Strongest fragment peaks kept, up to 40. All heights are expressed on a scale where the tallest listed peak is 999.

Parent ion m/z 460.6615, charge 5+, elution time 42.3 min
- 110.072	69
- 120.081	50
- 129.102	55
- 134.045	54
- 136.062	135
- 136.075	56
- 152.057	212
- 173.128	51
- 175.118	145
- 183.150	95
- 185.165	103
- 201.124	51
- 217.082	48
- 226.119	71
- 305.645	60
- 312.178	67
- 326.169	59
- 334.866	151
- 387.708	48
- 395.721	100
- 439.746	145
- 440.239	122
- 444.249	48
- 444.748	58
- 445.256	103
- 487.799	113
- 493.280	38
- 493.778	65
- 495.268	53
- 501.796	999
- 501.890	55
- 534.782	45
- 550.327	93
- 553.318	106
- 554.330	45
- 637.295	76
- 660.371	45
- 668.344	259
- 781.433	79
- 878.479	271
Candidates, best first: {"LVLHSARPGAPPPQPLDLQHR": "90%"}
Modifications: none | Species: Homo sapiens | Peptide ends: one end was not made by the enzyme
Fragment matches:
- 110.072	69 Imm-H
- 120.081	50 ?
- 129.102	55 ?
- 134.045	54 ?
- 136.062	135 ?
- 136.075	56 ?
- 152.057	212 ?
- 173.128	51 ?
- 175.118	145 y1
- 183.150	95 ?
- 185.165	103 a2
- 201.124	51 ?
- 217.082	48 ?
- 226.119	71 int PQ
- 305.645	60 ?
- 312.178	67 y2
- 326.169	59 y5-NH3++
- 334.866	151 b10+++
- 387.708	48 ?
- 395.721	100 ?
- 439.746	145 y7++
- 440.239	122 y3
- 444.249	48 ?
- 444.748	58 ?
- 445.256	103 ?
- 487.799	113 ?
- 493.280	38 b10-NH3++
- 493.778	65 ?
- 495.268	53 y8-NH3++
- 501.796	999 b10++
- 501.890	55 ?
- 534.782	45 ?
- 550.327	93 b5
- 553.318	106 y4
- 554.330	45 ?
- 637.295	76 ?
- 660.371	45 ?
- 668.344	259 y5
- 781.433	79 y6
- 878.479	271 y7

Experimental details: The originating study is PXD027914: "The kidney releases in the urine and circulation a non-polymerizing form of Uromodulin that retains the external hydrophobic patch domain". The analysed material came from Homo sapiens. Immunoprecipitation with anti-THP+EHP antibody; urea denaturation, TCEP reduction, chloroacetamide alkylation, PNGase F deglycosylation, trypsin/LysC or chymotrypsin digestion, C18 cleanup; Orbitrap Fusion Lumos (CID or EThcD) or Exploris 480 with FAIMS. Sample details: material: urine; method: Orbitrap Exploris 480, FAIMS 3 compensation voltages, 180 min gradient. Digestion protease: trypsin. MS/MS fragmentation: HCD.